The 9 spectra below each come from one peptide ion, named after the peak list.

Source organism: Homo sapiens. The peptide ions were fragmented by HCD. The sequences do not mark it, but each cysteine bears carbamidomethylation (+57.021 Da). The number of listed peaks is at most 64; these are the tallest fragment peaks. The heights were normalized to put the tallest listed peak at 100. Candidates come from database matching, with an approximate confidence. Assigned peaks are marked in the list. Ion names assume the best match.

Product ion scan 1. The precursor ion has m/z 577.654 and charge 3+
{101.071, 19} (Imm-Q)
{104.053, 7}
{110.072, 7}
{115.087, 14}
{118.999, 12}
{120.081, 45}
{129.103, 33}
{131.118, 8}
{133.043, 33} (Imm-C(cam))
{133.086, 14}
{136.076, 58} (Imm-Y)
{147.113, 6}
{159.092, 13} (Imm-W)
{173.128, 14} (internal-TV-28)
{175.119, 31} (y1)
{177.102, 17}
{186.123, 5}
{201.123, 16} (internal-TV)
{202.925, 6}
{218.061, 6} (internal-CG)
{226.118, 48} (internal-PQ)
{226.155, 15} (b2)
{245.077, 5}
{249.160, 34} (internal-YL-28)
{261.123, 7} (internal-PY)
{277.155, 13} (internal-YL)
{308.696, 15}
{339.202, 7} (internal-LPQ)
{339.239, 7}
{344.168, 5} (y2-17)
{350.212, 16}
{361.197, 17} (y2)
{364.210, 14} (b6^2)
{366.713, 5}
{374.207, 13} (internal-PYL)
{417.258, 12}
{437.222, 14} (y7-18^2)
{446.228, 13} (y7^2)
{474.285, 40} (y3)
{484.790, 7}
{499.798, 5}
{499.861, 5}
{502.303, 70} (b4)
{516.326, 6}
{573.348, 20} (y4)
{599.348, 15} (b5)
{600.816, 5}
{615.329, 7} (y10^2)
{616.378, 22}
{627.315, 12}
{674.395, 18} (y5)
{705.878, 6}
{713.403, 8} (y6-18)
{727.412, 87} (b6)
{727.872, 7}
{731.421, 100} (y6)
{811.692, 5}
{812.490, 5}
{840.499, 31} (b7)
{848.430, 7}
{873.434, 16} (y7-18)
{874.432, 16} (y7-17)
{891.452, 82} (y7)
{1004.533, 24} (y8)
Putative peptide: KPYLPQICGTVLWR (confidence 99%)
Protein match: Splicing factor 3B subunit 1 (SF3B1, O75533); Residues: 926-939; Order not fixed by the main ion series: K1-P2, Y3-L4

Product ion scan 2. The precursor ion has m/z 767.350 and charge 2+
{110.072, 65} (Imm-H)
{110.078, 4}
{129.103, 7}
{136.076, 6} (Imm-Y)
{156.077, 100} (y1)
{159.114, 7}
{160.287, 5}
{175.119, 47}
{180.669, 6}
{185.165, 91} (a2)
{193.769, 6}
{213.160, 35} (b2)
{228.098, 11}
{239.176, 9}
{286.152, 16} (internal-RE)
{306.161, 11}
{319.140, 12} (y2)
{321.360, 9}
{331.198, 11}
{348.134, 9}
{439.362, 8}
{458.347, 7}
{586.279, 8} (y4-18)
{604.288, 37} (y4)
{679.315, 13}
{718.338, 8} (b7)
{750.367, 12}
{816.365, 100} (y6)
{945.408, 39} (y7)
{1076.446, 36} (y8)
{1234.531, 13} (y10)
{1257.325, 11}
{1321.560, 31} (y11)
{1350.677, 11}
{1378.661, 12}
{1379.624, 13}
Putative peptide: IVSSAMEPDREYH (confidence 90%)
Protein match: Complement factor H (CFH, P08603); Residues: 157-169; Order not fixed by the main ion series: I1-V2, S4-A5, P8-D9, R10-E11

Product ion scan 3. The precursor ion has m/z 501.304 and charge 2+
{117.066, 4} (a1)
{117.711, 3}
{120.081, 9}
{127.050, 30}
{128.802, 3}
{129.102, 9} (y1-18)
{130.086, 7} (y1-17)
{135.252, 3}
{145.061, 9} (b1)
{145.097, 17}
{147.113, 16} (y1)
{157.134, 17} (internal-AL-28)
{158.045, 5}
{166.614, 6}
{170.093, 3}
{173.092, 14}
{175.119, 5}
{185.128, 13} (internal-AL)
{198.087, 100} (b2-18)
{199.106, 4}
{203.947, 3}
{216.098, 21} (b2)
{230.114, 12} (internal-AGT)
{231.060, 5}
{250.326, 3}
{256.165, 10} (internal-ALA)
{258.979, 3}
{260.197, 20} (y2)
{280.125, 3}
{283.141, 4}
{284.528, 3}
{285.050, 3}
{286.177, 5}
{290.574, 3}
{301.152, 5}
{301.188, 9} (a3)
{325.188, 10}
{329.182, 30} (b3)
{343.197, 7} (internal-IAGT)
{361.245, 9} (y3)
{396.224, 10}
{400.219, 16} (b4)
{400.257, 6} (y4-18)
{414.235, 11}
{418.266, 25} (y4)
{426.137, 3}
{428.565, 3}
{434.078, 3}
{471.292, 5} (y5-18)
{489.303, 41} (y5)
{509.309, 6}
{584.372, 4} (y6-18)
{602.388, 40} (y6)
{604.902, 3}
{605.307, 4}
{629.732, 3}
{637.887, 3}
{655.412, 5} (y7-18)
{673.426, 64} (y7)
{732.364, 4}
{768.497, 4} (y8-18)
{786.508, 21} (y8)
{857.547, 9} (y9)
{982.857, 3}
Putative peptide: (carb)-TALAIAGTLK (confidence 99%)
Protein match: Aconitate hydratase, mitochondrial (ACO2, Q99798); Residues: 497-506; Order not fixed by the main ion series: none

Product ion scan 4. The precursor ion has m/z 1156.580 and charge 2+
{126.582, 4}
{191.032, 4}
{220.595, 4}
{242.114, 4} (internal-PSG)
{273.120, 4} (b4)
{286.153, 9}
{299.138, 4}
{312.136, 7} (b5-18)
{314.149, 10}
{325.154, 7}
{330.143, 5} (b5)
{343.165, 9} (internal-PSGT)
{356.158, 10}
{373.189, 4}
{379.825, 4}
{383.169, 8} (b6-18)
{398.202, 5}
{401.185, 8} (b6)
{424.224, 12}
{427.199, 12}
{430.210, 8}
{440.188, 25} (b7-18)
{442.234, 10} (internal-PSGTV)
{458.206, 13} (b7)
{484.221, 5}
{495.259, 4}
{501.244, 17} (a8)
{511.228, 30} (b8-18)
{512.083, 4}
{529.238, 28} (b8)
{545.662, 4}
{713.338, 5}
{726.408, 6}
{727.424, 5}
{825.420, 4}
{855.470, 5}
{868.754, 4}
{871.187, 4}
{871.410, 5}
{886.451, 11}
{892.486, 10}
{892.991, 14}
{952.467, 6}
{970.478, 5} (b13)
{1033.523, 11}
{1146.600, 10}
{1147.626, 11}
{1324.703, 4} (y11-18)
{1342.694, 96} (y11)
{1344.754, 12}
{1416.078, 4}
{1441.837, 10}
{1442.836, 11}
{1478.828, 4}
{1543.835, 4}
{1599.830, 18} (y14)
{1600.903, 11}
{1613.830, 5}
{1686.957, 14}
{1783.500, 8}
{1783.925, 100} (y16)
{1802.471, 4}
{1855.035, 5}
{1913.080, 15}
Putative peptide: SGAGGAGAPSGTVPVLFCFSVFAR (confidence 90%)
Protein match: Isochorismatase domain-containing protein 1 (ISOC1, Q96CN7); Residues: 14-37; Order not fixed by the main ion series: S1-G4, P9-S10, G11-V13, P14-R24

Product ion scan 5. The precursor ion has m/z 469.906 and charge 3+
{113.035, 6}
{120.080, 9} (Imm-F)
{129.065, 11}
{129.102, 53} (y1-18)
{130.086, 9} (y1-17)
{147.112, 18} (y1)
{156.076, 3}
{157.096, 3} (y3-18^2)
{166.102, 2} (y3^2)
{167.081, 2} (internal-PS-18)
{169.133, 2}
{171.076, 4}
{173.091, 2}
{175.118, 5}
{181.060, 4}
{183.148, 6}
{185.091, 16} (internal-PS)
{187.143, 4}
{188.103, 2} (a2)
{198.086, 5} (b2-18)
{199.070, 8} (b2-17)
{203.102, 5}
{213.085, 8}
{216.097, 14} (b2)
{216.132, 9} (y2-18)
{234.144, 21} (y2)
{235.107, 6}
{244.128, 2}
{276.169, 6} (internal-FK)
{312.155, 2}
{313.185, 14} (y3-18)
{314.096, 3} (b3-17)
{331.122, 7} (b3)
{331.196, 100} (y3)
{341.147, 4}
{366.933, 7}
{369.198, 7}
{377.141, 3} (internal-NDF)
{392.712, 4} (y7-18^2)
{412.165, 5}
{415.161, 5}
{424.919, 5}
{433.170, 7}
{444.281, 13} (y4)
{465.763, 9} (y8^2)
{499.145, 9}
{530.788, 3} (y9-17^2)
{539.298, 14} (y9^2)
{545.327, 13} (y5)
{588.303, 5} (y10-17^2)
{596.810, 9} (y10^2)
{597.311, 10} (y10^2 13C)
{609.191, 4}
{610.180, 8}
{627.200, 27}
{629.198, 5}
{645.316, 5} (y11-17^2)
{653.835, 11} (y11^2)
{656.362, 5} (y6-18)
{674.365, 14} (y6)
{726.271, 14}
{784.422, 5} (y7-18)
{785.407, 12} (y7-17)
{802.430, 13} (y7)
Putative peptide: TNDFKQETLPSK (confidence 99%)
Protein match: Osteopontin (SPP1, P10451); Residues: 66-77; Order not fixed by the main ion series: none

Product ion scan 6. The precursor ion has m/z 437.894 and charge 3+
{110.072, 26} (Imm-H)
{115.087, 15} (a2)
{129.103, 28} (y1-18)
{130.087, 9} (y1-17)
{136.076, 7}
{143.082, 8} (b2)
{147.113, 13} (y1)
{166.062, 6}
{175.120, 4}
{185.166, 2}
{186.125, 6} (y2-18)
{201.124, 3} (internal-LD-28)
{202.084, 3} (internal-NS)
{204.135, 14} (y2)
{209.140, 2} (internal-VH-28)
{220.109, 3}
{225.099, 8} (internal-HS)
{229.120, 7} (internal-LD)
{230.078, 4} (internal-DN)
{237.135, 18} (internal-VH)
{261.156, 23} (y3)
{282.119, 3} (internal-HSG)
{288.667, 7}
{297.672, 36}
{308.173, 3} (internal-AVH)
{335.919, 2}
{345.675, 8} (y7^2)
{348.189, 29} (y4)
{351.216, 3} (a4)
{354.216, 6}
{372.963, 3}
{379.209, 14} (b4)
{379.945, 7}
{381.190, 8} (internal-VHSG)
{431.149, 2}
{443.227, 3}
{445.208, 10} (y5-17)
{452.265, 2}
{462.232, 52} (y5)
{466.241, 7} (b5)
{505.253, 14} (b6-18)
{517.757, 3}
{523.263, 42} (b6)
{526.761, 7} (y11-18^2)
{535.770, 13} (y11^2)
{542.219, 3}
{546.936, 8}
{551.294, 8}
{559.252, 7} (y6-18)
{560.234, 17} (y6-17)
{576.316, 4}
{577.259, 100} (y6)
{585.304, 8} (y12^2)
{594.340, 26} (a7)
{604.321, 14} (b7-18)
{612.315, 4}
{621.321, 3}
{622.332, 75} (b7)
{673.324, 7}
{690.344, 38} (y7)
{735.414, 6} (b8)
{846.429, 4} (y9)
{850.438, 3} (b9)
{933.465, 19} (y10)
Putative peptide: AAVHSGVLDNSGGK (confidence 99%)
Protein match: Vitrin (VIT, Q6UXI7); Residues: 88-101; Order not fixed by the main ion series: none

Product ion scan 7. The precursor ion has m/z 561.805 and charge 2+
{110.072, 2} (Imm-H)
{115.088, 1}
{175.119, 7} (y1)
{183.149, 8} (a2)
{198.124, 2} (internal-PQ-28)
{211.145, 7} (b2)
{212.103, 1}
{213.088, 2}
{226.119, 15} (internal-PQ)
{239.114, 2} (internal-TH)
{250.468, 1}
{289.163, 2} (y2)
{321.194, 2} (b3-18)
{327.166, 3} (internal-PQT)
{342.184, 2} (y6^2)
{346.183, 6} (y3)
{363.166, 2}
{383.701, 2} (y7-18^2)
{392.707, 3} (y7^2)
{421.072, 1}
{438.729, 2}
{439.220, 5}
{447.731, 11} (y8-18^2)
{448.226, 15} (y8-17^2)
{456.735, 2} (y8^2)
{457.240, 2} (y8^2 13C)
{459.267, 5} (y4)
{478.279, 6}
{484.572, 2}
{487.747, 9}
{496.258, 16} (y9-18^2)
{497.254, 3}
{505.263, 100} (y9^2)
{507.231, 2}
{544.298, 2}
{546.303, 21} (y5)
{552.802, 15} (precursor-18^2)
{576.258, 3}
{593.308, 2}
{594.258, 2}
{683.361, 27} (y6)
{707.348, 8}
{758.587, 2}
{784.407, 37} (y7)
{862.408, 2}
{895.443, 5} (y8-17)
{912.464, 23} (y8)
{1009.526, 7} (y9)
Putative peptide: LPQTHSLGNR (confidence 99%)
Order not fixed by the main ion series: none

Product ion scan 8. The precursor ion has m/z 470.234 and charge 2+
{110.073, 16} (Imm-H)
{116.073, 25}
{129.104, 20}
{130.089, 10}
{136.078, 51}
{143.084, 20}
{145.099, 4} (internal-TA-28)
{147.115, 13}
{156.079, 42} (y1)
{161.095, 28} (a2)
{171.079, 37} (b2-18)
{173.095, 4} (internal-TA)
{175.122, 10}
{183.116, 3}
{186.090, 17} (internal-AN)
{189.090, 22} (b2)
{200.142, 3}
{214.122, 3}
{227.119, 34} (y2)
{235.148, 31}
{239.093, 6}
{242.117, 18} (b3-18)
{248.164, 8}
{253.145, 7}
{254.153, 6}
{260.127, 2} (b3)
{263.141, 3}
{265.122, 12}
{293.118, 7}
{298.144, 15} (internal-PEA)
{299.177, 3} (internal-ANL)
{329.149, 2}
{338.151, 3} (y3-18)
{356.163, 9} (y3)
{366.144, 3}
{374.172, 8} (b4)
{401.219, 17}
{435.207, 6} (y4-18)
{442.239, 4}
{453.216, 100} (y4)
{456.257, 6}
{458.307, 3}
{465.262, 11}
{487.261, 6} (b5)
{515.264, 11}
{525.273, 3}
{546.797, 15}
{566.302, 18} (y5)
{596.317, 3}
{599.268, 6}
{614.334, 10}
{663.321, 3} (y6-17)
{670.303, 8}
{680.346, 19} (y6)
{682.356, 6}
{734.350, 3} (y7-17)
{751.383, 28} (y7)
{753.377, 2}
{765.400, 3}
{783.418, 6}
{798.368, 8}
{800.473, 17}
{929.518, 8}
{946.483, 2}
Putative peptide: STANLPEAH (confidence 99%)
Protein match: Testis-specific protein 10-interacting protein (TSGA10IP, Q3SY00); Residues: 150-158; Order not fixed by the main ion series: S1-T2

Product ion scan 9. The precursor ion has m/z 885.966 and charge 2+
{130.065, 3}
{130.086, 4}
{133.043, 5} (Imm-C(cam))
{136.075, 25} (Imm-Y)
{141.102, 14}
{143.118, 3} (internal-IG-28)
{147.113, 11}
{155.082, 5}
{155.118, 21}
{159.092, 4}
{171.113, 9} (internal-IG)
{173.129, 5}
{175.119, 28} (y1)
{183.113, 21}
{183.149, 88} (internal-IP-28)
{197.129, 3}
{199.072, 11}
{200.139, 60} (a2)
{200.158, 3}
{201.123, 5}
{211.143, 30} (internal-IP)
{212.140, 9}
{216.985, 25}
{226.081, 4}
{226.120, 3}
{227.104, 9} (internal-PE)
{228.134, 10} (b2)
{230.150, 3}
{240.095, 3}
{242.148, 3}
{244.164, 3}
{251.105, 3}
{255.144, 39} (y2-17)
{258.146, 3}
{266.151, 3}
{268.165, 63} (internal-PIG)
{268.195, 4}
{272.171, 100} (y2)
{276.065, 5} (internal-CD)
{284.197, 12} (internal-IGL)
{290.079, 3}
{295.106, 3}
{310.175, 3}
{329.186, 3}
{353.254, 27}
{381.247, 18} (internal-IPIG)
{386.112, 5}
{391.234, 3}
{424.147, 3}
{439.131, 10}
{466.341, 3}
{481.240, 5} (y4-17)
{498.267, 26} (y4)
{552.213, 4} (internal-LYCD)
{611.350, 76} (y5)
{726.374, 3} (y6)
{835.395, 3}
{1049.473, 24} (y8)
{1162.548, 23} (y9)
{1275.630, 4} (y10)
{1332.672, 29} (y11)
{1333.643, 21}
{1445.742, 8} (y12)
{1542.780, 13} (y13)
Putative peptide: NIPIGLLYCDLPEPR selected as M+1 (confidence 90%)
Protein match: Serotransferrin (TF, P02787); Residues: 148-162; Order not fixed by the main ion series: N1-I2, Y8-C9, P12-E13